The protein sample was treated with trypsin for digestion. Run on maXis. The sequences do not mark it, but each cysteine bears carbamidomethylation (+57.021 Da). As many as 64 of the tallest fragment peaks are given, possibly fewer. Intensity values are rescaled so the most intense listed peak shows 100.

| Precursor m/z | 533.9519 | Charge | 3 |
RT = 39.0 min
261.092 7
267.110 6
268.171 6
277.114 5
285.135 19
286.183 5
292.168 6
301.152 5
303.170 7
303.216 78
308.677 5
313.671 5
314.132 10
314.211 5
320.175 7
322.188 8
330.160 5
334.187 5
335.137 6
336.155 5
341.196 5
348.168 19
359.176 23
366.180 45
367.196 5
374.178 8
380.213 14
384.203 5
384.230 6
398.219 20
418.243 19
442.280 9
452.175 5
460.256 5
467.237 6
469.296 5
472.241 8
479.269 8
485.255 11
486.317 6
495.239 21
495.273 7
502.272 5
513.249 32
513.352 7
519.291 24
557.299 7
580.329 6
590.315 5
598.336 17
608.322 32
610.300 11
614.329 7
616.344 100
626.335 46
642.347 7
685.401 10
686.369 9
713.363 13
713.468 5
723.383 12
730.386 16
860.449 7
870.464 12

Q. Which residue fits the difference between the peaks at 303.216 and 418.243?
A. The distance between the peaks is 115.027, which fits the residue mass of aspartate (D), 115.027.

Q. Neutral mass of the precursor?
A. 1598.834 Da, calculated as (m/z − 1.00728) × 3.

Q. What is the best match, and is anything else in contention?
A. EVHFLPFNPTDKR
How sure: 99%

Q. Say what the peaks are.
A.
303.216 → y2 +KR
418.243 → y3 +D
519.291 → y4 +T
616.344 → y5 +P
308.677 → y5²⁺
730.386 → y6 +N
686.369 → y11²⁺
366.180 → b3 +EVH
513.249 → b4 +F
626.335 → b5 +L
313.671 → b5²⁺
723.383 → b6 +P
870.464 → b7 +F
713.363 → b12²⁺
502.272 → y4-NH3
598.336 → y5-H2O
348.168 → b3-H2O
495.239 → b4-H2O
608.322 → b5-H2O
485.255 → a4
285.135 → int. HF
359.176 → int. PFN
384.203 → int. VHF
398.219 → int. HFL
495.273 → int. HFLP

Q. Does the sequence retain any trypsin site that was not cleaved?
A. The sequence shows 1: after K12.

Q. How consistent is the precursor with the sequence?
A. The computed m/z is 533.9475; the error is therefore +8.3 ppm.

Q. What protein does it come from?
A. Plasma membrane ATPase (LOC123450140, A0A8I6XVY0), residues 419 to 431; number of other genes with the same peptide: 6.

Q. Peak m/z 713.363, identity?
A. Peak at m/z 713.363, assigned b12²⁺: the first 12 residues (EVHFLPFNPTDK), charge 2+.